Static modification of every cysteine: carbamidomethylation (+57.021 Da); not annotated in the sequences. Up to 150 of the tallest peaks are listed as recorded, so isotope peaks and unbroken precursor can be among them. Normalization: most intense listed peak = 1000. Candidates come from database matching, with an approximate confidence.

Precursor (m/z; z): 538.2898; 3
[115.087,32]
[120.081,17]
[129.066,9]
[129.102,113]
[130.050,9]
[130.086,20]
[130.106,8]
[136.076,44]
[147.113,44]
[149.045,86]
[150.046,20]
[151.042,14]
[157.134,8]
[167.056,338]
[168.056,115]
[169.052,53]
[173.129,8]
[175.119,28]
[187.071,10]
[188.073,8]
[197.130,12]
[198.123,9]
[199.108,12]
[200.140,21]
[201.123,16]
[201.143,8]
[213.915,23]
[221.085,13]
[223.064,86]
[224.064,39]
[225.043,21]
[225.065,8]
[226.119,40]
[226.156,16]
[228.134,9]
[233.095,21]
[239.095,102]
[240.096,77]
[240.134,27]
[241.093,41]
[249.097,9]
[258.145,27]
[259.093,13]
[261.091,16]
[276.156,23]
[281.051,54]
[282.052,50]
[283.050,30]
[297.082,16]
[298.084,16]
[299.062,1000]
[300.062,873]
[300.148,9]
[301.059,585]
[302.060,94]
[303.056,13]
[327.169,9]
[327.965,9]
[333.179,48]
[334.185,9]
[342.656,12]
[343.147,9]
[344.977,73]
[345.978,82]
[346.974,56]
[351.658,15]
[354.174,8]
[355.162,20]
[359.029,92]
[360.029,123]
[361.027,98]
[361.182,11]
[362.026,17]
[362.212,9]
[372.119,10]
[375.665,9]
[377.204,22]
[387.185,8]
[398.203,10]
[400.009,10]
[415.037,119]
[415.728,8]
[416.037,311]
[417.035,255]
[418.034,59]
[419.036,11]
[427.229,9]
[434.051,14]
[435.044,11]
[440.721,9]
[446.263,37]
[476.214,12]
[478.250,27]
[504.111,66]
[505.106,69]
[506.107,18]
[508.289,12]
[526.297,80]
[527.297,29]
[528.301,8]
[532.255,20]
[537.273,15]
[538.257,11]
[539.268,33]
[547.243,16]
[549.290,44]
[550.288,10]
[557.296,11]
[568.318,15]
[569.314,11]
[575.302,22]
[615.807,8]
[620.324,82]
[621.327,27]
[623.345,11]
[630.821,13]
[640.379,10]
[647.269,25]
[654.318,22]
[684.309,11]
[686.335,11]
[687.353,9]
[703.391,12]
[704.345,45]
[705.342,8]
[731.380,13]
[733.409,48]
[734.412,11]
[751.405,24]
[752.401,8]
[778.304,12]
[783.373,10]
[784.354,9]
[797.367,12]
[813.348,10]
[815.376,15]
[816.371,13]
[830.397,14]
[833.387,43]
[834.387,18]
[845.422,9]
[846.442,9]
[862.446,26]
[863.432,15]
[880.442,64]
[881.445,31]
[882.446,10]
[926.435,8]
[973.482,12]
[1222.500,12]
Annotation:
y1 +K 147.113
y2 +E 276.156
y3 +T 377.204
y4 +T 478.250
y5 +A 549.290
y6 +A 620.324
y7 +L 733.409
y8 +E 862.446
b2 +KP 226.156
b4 +NS 427.229
b5 +V 526.297
b6 +P 623.345
b7 +Q 751.405
b8 +E 880.442
b8²⁺ 440.721
b11²⁺ +LAA 568.318
y1-H2O 129.102
y1-NH3 130.086
y2-H2O 258.145
y5-NH3 532.255
y8-NH3 845.422
y9-NH3 973.482
b5-H2O 508.289
b8-NH3 863.432
y1-H2O+i 130.106
b5+i 527.297
b5+2i 528.301
y5+i 550.288
y6+i 621.327
y7+i 734.412
b8+i 881.445
b8+2i 882.446
Hits:
1. KPNSVPQELAATTEK | highly likely
Precursor error: +0.5 ppm
Species: Homo sapiens
Stretches of unproven order: K1-P2, N3-S4

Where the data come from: This one is from Homo sapiens. Conditions of this sample: strain: Saos-2; material: cells; extract: co-immunoprecipitate. The peptides result from digestion with trypsin. MS/MS on Q Exactive HF, fragmentation by HCD.